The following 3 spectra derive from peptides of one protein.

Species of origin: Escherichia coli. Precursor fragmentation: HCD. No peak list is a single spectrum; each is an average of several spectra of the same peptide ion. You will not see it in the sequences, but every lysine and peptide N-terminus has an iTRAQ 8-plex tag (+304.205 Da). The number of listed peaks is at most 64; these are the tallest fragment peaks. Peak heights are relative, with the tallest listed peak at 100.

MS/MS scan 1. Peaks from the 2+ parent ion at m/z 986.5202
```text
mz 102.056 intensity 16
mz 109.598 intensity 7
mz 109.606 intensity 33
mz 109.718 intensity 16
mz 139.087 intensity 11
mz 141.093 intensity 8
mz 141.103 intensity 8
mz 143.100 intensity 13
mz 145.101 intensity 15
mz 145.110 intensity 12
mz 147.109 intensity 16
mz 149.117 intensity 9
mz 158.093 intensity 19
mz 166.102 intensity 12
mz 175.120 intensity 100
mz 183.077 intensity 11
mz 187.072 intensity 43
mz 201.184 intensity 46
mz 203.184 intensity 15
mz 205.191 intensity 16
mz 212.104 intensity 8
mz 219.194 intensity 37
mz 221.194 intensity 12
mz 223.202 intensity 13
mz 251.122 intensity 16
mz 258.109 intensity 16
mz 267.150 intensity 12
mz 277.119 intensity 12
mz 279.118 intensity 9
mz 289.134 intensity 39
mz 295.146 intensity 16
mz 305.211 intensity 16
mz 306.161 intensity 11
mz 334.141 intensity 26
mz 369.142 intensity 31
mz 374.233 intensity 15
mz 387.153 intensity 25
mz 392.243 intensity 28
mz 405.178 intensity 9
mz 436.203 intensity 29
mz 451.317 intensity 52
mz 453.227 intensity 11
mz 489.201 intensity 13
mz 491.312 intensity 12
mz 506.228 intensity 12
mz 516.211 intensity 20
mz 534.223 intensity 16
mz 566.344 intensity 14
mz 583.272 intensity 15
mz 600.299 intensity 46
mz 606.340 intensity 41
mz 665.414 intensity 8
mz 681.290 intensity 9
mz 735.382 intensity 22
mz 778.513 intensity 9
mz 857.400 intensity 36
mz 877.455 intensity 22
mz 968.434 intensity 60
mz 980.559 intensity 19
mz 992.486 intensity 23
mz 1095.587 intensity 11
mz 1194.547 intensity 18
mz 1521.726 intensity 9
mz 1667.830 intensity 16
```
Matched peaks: 451.317 = y_1, 566.344 = y_2, 665.414 = y_3, 980.559 = y_6, 1095.587 = y_7, 392.243 = b_1, 491.312 = b_2, 606.340 = b_3, 735.382 = b_4, 877.455 = b_6, 992.486 = b_7, 1194.547 = b_9, 1521.726 = b_12, 258.109 = internal AAN[+0.9840], 387.153 = internal DEAA, 102.056 = immonium E, 305.211 = cleaved tag
Proposed sequence: SVDEAAN[+0.9840]SDIVDK
Reliability: 99%
Close rivals: none close

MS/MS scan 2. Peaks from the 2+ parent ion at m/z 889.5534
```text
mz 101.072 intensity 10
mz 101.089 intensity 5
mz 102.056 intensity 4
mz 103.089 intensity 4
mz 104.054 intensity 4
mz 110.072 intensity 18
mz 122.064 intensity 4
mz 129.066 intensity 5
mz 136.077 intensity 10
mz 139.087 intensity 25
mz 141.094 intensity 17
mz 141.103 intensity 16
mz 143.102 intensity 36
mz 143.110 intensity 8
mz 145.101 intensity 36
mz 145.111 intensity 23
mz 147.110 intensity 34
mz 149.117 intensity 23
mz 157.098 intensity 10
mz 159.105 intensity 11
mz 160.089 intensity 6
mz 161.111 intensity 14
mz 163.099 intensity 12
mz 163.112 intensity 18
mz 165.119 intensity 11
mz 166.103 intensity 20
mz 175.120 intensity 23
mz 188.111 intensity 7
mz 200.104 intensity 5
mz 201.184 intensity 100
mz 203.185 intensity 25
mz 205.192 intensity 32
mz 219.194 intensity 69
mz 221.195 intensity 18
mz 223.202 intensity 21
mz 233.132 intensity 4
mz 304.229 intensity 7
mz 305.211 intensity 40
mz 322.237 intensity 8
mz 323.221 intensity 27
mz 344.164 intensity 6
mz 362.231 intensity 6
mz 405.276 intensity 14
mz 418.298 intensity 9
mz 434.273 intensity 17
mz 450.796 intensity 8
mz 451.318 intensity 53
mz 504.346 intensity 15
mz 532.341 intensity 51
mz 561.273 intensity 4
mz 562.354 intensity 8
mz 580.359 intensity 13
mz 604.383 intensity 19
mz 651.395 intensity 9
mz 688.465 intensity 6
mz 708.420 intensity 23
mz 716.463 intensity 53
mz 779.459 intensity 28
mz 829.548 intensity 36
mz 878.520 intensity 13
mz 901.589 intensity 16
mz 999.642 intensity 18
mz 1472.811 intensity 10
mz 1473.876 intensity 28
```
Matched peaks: 451.318 = y_1, 580.359 = y_2, 651.395 = y_3, 708.420 = y_4, 779.459 = y_5, 878.520 = y_6, 532.341 = b_2, 716.463 = b_4, 829.548 = b_5, 999.642 = b_7, 562.354 = y_2-H2O, 405.276 = a_1, 504.346 = a_2, 688.465 = a_4, 200.104 = internal AGA, 101.072 = immonium Q, 102.056 = immonium E, 305.211 = cleaved tag
Proposed sequence: QVAILAVAGAEK
Reliability: 99%
Close rivals: none close

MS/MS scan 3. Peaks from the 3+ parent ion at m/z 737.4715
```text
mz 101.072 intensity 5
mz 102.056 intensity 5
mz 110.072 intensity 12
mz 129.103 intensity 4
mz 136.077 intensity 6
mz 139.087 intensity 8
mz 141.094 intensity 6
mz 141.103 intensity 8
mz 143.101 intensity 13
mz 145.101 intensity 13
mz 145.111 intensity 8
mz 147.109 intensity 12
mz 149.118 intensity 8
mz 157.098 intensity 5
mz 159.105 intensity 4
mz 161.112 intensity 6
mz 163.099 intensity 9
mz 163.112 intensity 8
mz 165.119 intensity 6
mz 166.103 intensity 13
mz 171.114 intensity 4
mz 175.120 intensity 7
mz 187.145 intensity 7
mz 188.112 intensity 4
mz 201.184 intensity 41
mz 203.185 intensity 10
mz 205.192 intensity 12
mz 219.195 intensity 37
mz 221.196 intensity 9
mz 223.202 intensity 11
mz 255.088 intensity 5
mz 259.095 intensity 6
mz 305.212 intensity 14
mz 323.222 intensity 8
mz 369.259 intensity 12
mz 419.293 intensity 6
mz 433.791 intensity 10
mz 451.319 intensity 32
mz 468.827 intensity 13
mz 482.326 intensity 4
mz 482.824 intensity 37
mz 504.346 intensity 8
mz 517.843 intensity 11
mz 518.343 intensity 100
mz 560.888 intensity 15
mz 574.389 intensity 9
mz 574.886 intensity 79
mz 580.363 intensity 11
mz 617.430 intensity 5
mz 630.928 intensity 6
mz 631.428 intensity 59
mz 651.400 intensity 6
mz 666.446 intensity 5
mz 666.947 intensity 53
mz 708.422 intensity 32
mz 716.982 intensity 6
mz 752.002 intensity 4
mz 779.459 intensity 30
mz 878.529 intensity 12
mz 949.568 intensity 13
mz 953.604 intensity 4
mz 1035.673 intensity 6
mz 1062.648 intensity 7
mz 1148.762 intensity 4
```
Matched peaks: 451.319 = y_1, 580.363 = y_2, 651.400 = y_3, 708.422 = y_4, 779.459 = y_5, 878.529 = y_6, 949.568 = y_7, 1062.648 = y_8, 369.259 = b_1(2+), 482.824 = b_3(2+), 1035.673 = b_4, 518.343 = b_4(2+), 1148.762 = b_5, 574.886 = b_5(2+), 631.428 = b_6(2+), 666.947 = b_7(2+), 752.002 = b_9(2+), 171.114 = internal VA, 101.072 = immonium Q, 102.056 = immonium E, 305.212 = cleaved tag
Proposed sequence: KQVAILAVAGAEK
Reliability: 99%
Close rivals: none close

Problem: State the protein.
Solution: ATP synthase subunit b (atpF, P0ABA0).

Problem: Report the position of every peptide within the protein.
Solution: KQVAILAVAGAEK (122-134), QVAILAVAGAEK (123-134), SVDEAANSDIVDK (139-151).

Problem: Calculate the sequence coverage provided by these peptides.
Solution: 17% (26 of 156 residues).